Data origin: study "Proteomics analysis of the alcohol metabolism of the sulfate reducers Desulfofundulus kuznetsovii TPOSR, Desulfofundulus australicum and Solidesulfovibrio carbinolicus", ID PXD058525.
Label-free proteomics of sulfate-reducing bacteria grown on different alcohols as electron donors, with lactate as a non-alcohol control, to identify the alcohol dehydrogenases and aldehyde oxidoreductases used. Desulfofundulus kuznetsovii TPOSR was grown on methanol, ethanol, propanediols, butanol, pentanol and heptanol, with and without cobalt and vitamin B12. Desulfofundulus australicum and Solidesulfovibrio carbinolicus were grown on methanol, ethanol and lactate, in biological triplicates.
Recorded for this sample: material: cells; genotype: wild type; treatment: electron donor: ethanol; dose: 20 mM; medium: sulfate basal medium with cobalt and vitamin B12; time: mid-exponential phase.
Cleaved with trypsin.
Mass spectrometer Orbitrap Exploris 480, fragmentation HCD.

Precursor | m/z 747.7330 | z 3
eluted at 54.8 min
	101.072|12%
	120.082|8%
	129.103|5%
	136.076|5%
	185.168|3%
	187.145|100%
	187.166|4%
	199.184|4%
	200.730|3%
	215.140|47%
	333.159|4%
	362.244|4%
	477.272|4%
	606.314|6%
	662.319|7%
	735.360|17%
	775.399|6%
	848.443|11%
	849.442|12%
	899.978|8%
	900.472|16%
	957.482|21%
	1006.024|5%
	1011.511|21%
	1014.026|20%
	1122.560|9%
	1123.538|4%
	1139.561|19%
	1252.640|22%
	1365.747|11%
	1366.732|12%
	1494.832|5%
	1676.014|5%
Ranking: {"TLLDTGFQLLQYLEEDSKK": "99%"}
PTMs: none
Mass error: +8.7 ppm
Matched intensity: 83%
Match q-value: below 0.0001
Protein: Adenylyl-sulfate reductase subunit alpha (aprA, A0A4P6HRV0)
Location: 564-582
Residues the ladder does not order: T1-L2, G6-Q8, S17-K19
Marked peaks: a2+ = 187.145; b2+ = 215.140; y10+ = 1252.640; y16++ = 957.482; y8+ = 1011.511; y17++ = 1014.026; y9+ = 1139.561; y6+ = 735.360; immonium Q = 101.072; y14++ = 849.442; y7+ = 848.443; y11+ = 1365.747; y9-NH3+ = 1122.560; y15++ = 899.978; immonium F = 120.082; y5+ = 606.314; y1-H2O+ = 129.103; immonium Y = 136.076; y4+ = 477.272; y3+ = 362.244; int. GFQ = 333.159